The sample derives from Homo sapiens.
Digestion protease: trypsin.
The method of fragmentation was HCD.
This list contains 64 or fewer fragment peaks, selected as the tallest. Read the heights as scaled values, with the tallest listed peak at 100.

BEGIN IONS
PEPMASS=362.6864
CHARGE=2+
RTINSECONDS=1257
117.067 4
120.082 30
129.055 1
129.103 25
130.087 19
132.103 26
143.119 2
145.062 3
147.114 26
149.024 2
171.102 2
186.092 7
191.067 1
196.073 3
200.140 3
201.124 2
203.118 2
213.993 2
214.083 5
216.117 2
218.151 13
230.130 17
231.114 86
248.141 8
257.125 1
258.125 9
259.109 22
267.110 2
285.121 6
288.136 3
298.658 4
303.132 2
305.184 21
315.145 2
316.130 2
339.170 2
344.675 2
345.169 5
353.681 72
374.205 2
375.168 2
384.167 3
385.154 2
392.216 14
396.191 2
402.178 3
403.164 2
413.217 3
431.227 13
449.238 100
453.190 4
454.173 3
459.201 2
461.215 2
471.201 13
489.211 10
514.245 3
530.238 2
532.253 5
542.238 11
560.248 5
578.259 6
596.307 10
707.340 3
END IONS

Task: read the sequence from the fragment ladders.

The 2+ precursor at m/z 362.6864 corresponds to a neutral mass of 723.358 Da.

y series, read from the C-terminus, starting from water plus a proton (19.018):
y1 147.114: +128.096 = K
y2 218.151: +71.037 = A
y3 305.184: +87.033 = S
y4 392.216: +87.032 = S
y5 449.238: +57.022 = G
y6 596.307: +147.069 = F
Difference between MH+ and the last y ion: 128.06 = Q

The spectrum matches QFGSSAK, whose calculated mass is 723.355 Da.

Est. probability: 99%
Fragment ions:
ion	m/z
internal-GS-CO	117.07
immonium F	120.08
y1-H2O	129.10
y1-NH3	130.09
internal-GS	145.06
y1	147.11
y2-H2O	200.14
y2-NH3	201.12
y5-H2O²⁺	216.12
y2	218.15
a2	248.14
b2-H2O	258.13
b2-NH3	259.11
y6²⁺	298.66
internal-GSSA	303.13
y3	305.18
b3-H2O	315.15
b3-NH3	316.13
parent-H2O²⁺	353.68
y4-H2O	374.21
y4	392.22
b4-H2O	402.18
b4-NH3	403.16
y5-H2O	431.23
y5	449.24
b5-H2O	489.21
b6-H2O	560.25
b6	578.26
y6	596.31